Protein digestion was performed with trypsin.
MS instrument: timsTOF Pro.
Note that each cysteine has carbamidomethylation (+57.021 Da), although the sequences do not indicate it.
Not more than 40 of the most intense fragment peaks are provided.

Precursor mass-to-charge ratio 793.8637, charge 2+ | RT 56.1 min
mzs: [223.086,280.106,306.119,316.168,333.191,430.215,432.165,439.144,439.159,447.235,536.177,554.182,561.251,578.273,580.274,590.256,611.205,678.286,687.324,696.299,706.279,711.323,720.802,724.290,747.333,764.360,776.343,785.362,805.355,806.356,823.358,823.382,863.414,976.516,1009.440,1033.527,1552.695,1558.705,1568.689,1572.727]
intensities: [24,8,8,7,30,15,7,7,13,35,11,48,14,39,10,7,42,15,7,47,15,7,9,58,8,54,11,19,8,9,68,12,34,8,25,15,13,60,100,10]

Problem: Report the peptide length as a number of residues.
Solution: Residue count: 13.

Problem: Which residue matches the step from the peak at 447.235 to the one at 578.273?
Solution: The step is 131.038; methionine (M) has residue mass 131.040 and matches it.

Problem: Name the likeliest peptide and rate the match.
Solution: [Formyl]-HGTDDGIVWMNWK [highly likely, 85%]

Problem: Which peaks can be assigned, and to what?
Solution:
m/z 223.086: b2
m/z 306.119: b3-H2O
m/z 316.168: y2-NH3
m/z 333.191: y2
m/z 430.215: y3-NH3
m/z 439.159: b4
m/z 447.235: y3
m/z 536.177: b5-H2O
m/z 554.182: b5
m/z 561.251: y4-NH3
m/z 578.273: y4
m/z 611.205: b6
m/z 696.299: a7
m/z 706.279: b7-H2O
m/z 711.323: y12^2
m/z 720.802: b12^2
m/z 724.290: b7
m/z 747.333: y5-NH3
m/z 764.360: y5
m/z 805.355: b8-H2O
m/z 806.356: b8-H2O+i
m/z 823.358: b8
m/z 863.414: y6
m/z 976.516: y7
m/z 1009.440: b9
m/z 1033.527: y8

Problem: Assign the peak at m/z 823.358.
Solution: At m/z 823.358 the ion is b8, which denotes the first 8 residues (HGTDDGIV), charge 1+.